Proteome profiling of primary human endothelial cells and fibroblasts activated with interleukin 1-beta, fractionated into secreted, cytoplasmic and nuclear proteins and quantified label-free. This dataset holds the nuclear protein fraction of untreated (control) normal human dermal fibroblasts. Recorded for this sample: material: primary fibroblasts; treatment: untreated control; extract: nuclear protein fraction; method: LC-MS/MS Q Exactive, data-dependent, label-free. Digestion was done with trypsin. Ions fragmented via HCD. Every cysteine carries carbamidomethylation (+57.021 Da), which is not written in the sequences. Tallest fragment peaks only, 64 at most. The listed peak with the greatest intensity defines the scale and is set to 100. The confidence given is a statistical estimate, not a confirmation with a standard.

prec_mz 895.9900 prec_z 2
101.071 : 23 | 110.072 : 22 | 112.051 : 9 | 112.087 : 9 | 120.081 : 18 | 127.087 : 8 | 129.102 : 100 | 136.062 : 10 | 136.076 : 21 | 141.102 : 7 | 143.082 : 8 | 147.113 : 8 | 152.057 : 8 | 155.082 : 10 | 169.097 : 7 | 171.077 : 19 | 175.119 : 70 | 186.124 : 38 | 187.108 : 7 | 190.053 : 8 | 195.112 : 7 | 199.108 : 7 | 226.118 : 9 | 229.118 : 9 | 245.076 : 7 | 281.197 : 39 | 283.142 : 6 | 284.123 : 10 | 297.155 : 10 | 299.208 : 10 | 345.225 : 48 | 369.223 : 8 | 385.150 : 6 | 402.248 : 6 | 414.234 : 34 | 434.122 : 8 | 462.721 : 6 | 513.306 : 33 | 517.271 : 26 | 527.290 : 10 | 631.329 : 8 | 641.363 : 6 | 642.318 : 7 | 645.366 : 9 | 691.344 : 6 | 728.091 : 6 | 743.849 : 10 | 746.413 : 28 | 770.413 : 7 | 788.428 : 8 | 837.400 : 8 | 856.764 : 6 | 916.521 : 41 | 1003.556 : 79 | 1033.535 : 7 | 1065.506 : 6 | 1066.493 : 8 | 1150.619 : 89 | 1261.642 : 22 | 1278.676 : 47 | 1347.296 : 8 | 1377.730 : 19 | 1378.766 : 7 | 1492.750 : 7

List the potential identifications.
GKLDVQFSGLTKGDAVR
Match probability: 99%

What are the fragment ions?
175.119  y1
345.225  y3
517.271  y5
645.366  y6
746.413  y7
916.521  y9
1003.556  y10
1150.619  y11
1278.676  y12
1377.730  y13
186.124  b2
299.208  b3
414.234  b4
513.306  b5
641.363  b6
788.428  b7
1261.642  y12-NH3
631.329  y12-NH3++
169.097  b2-NH3
281.197  b3-H2O
770.413  b7-H2O
229.118  internal LD
101.071  imm Q
112.087  imm R-NH3
120.081  imm F